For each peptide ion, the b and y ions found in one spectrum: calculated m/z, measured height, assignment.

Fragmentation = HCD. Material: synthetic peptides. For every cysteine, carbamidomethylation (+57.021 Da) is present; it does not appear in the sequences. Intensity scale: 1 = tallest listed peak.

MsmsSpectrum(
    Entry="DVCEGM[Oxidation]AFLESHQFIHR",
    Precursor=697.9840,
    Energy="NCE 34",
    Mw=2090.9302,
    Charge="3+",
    peak_mz=[175.119, 215.103, 700.389, 572.330, 924.480, 1053.522, 692.860, 583.807, 837.448, 1166.607, 794.888, 425.262, 657.341, 462.744, 375.133, 527.265, 859.409, 419.228, 939.425, 1313.675, 1384.712],
    abundance=[1.000, 0.410, 0.300, 0.290, 0.290, 0.260, 0.240, 0.220, 0.210, 0.210, 0.200, 0.180, 0.180, 0.160, 0.120, 0.120, 0.080, 0.060, 0.060, 0.060, 0.050],
    ion=["y1", "b2", "y5", "y4", "y7", "y8", "y11^2", "y9^2", "y6", "y9", "y13^2", "y3", "y10^2", "y7^2", "b3", "y8^2", "y14^2", "y6^2", "y15^2", "y10", "y11"]
)

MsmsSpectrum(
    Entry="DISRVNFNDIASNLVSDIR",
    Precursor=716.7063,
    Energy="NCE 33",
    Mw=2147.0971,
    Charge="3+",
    peak_mz=[1061.501, 288.203, 974.527, 589.330, 903.489, 490.262, 531.254, 702.414, 685.363, 229.118, 832.431, 946.474, 1174.585, 175.119, 571.320, 780.394, 403.230, 472.251, 1245.622, 1087.611, 960.500, 1446.697, 473.741, 587.796, 623.315, 1202.638, 416.719, 1332.654, 316.150, 666.831],
    abundance=[1.000, 0.810, 0.620, 0.590, 0.460, 0.320, 0.210, 0.200, 0.160, 0.140, 0.130, 0.120, 0.120, 0.100, 0.100, 0.090, 0.070, 0.070, 0.070, 0.050, 0.040, 0.040, 0.030, 0.030, 0.030, 0.030, 0.020, 0.020, 0.010, 0.010],
    ion=["b9", "y2", "y9", "y5", "y8", "y4", "b9^2", "y6", "b6", "b2", "b7", "b8", "b10", "y1", "b5", "b14^2", "y3", "b4", "b11", "y10", "y17^2", "b13", "b8^2", "b10^2", "b11^2", "y11", "b7^2", "b12", "b3", "b12^2"]
)

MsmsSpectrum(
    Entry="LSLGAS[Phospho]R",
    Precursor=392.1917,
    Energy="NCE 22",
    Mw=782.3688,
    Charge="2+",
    peak_mz=[201.123, 583.260, 670.292, 470.176, 292.134, 175.119, 335.650, 413.154, 314.207, 342.117, 371.229],
    abundance=[1.000, 0.940, 0.920, 0.690, 0.420, 0.070, 0.060, 0.030, 0.020, 0.020, 0.020],
    ion=["b2", "y5", "y6", "y4", "y5^2", "y1", "y6^2", "y3", "b3", "y2", "b4"]
)

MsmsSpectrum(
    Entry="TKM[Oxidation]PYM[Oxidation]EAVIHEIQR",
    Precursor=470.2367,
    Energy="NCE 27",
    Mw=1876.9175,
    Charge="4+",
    peak_mz=[547.801, 621.319, 483.280, 592.964, 545.304, 447.761, 682.363, 341.685, 501.254, 398.227, 416.262, 550.266, 795.447, 230.150, 637.301, 175.119, 751.377, 377.185, 392.672, 474.238, 414.548, 702.851, 303.178, 273.156, 319.154, 457.193, 894.516, 965.553, 542.246, 784.337, 492.712, 1094.595],
    abundance=[1.000, 0.690, 0.650, 0.570, 0.480, 0.460, 0.450, 0.420, 0.350, 0.340, 0.310, 0.310, 0.280, 0.250, 0.250, 0.160, 0.150, 0.130, 0.110, 0.110, 0.090, 0.090, 0.080, 0.070, 0.060, 0.060, 0.060, 0.060, 0.050, 0.040, 0.030, 0.030],
    ion=["y9^2", "y10^2", "y8^2", "y14^3", "y4", "y7^2", "y5", "y5^2", "y12^3", "y6^2", "y3", "y13^3", "y6", "b2", "b5", "y1", "y12^2", "b3", "b6^2", "b4", "y10^3", "y11^2", "y2", "y4^2", "b5^2", "b7^2", "y7", "y8", "b9^2", "b6", "b8^2", "y9"]
)

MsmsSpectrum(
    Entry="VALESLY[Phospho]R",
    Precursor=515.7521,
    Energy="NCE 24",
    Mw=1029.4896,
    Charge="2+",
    peak_mz=[618.265, 860.391, 747.307, 171.113, 430.699, 931.428, 284.197, 531.233, 413.239, 418.149, 466.218, 175.119, 500.271, 374.157],
    abundance=[1.000, 0.880, 0.690, 0.620, 0.620, 0.340, 0.250, 0.170, 0.140, 0.140, 0.100, 0.030, 0.020, 0.010],
    ion=["y4", "y6", "y5", "b2", "y6^2", "y7", "b3", "y3", "b4", "y2", "y7^2", "y1", "b5", "y5^2"]
)

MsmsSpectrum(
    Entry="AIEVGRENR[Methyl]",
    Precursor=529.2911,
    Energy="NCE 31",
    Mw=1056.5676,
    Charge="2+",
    peak_mz=[372.709, 303.178, 755.405, 185.128, 189.135, 314.171, 869.448, 432.220, 437.230, 626.362, 493.773, 323.175, 645.343, 873.454],
    abundance=[1.000, 0.700, 0.530, 0.520, 0.390, 0.370, 0.300, 0.130, 0.130, 0.090, 0.080, 0.030, 0.030, 0.030],
    ion=["y6^2", "y2", "b7", "b2", "y1", "b3", "b8", "y3", "y7^2", "b6", "y8^2", "y5^2", "y5", "y7"]
)

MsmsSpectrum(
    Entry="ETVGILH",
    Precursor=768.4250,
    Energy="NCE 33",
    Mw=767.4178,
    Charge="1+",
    peak_mz=[156.077, 269.161, 387.187, 439.266, 500.271, 231.098, 538.335, 382.245, 330.166, 613.356, 639.382],
    abundance=[1.000, 0.860, 0.400, 0.190, 0.180, 0.080, 0.070, 0.060, 0.040, 0.040, 0.030],
    ion=["y1", "y2", "b4", "y4", "b5", "b2", "y5", "y3", "b3", "b6", "y6"]
)

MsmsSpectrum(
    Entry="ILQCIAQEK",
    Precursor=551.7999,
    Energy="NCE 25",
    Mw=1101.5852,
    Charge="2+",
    peak_mz=[876.424, 438.716, 748.366, 227.175, 495.258, 475.251, 989.508, 355.234, 588.335, 404.214, 276.155, 515.265, 147.113, 628.349, 699.386, 827.444, 956.487],
    abundance=[1.000, 0.620, 0.620, 0.460, 0.350, 0.300, 0.210, 0.160, 0.160, 0.110, 0.070, 0.070, 0.040, 0.030, 0.030, 0.020, 0.020],
    ion=["y7", "y7^2", "y6", "b2", "y8^2", "y4", "y8", "b3", "y5", "y3", "y2", "b4", "y1", "b5", "b6", "b7", "b8"]
)

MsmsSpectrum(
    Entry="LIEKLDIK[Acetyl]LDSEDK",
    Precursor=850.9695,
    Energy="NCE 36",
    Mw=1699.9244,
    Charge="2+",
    peak_mz=[227.175, 478.214, 1104.542, 876.431, 1217.626, 262.140, 147.113, 706.325, 593.241, 989.515, 1474.764, 712.424, 597.397, 356.218, 1345.721],
    abundance=[1.000, 0.890, 0.870, 0.810, 0.720, 0.710, 0.640, 0.610, 0.520, 0.520, 0.350, 0.330, 0.190, 0.150, 0.120],
    ion=["b2", "y4", "y9", "y7", "y10", "y2", "y1", "y6", "y5", "y8", "y12", "b6", "b5", "b3", "y11"]
)

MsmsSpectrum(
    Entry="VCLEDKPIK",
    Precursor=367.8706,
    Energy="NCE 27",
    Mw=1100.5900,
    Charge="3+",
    peak_mz=[501.768, 729.414, 357.250, 147.113, 600.372, 421.753, 485.345, 260.106, 842.498, 260.197, 300.689, 179.128, 373.181, 243.176, 365.211],
    abundance=[1.000, 0.970, 0.710, 0.440, 0.390, 0.380, 0.350, 0.270, 0.140, 0.100, 0.080, 0.060, 0.060, 0.040, 0.030],
    ion=["y8^2", "y6", "y3", "y1", "y5", "y7^2", "y4", "b2", "y7", "y2", "y5^2", "y3^2", "b6^2", "y4^2", "y6^2"]
)

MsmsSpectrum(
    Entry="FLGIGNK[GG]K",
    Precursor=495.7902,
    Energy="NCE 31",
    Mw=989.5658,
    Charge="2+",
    peak_mz=[730.421, 560.315, 261.160, 318.181, 673.399, 843.505, 389.251, 503.294, 147.113, 337.203, 422.256, 365.714, 431.265, 602.330],
    abundance=[1.000, 0.420, 0.180, 0.160, 0.130, 0.100, 0.080, 0.070, 0.030, 0.020, 0.020, 0.010, 0.010, 0.010],
    ion=["y6", "y4", "b2", "b3", "y5", "y7", "y2", "y3", "y1", "y5^2", "y7^2", "y6^2", "b4", "b6"]
)